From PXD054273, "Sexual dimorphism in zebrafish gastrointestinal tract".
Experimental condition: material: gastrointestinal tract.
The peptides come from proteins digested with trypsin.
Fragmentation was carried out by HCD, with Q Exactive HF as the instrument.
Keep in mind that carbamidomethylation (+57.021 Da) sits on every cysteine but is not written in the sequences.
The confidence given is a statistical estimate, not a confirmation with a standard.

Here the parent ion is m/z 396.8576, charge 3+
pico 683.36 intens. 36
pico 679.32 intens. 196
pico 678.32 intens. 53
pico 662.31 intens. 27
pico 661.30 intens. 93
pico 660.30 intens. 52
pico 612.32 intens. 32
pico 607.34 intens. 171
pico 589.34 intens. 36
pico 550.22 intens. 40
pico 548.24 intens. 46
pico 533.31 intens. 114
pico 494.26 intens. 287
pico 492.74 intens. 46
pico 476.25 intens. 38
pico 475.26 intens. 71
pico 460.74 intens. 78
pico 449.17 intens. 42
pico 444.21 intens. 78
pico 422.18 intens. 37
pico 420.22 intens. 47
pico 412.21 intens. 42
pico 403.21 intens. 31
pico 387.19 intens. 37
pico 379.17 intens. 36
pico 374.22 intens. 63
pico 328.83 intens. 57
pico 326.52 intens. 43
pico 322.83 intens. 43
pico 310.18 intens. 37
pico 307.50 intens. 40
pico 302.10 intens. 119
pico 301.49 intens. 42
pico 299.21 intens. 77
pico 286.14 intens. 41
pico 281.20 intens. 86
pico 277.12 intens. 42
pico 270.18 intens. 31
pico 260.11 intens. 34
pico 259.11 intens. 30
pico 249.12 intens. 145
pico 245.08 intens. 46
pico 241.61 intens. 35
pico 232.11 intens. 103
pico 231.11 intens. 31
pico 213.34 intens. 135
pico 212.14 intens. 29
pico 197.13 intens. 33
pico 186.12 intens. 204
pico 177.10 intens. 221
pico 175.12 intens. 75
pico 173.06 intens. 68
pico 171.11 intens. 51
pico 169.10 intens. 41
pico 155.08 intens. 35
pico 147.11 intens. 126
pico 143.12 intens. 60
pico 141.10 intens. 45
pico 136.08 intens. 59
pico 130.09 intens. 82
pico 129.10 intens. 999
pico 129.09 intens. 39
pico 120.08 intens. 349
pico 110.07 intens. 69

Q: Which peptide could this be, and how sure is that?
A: GFPGM[+15.9949]AHTGAAR
Confidence: 99%

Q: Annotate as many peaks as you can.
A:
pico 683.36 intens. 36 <y7>
pico 679.32 intens. 196 <none>
pico 678.32 intens. 53 <none>
pico 662.31 intens. 27 <none>
pico 661.30 intens. 93 <none>
pico 660.30 intens. 52 <none>
pico 612.32 intens. 32 <y6>
pico 607.34 intens. 171 <none>
pico 589.34 intens. 36 <none>
pico 550.22 intens. 40 <none>
pico 548.24 intens. 46 <none>
pico 533.31 intens. 114 <none>
pico 494.26 intens. 287 <none>
pico 492.74 intens. 46 <y10^2>
pico 476.25 intens. 38 <none>
pico 475.26 intens. 71 <y5>
pico 460.74 intens. 78 <y10-CH4SO^2>
pico 449.17 intens. 42 <none>
pico 444.21 intens. 78 <y9^2>
pico 422.18 intens. 37 <none>
pico 420.22 intens. 47 <none>
pico 412.21 intens. 42 <y9-CH4SO^2>
pico 403.21 intens. 31 <none>
pico 387.19 intens. 37 <none>
pico 379.17 intens. 36 <none>
pico 374.22 intens. 63 <y4>
pico 328.83 intens. 57 <y10^3>
pico 326.52 intens. 43 <none>
pico 322.83 intens. 43 <none>
pico 310.18 intens. 37 <none>
pico 307.50 intens. 40 <none>
pico 302.10 intens. 119 <none>
pico 301.49 intens. 42 <none>
pico 299.21 intens. 77 <none>
pico 286.14 intens. 41 <none>
pico 281.20 intens. 86 <none>
pico 277.12 intens. 42 <none>
pico 270.18 intens. 31 <none>
pico 260.11 intens. 34 <none>
pico 259.11 intens. 30 <none>
pico 249.12 intens. 145 <none>
pico 245.08 intens. 46 <none>
pico 241.61 intens. 35 <none>
pico 232.11 intens. 103 <none>
pico 231.11 intens. 31 <none>
pico 213.34 intens. 135 <none>
pico 212.14 intens. 29 <none>
pico 197.13 intens. 33 <none>
pico 186.12 intens. 204 <none>
pico 177.10 intens. 221 <a2>
pico 175.12 intens. 75 <y1>
pico 173.06 intens. 68 <none>
pico 171.11 intens. 51 <none>
pico 169.10 intens. 41 <none>
pico 155.08 intens. 35 <none>
pico 147.11 intens. 126 <none>
pico 143.12 intens. 60 <none>
pico 141.10 intens. 45 <none>
pico 136.08 intens. 59 <none>
pico 130.09 intens. 82 <none>
pico 129.10 intens. 999 <none>
pico 129.09 intens. 39 <none>
pico 120.08 intens. 349 <immonium F>
pico 110.07 intens. 69 <immonium H>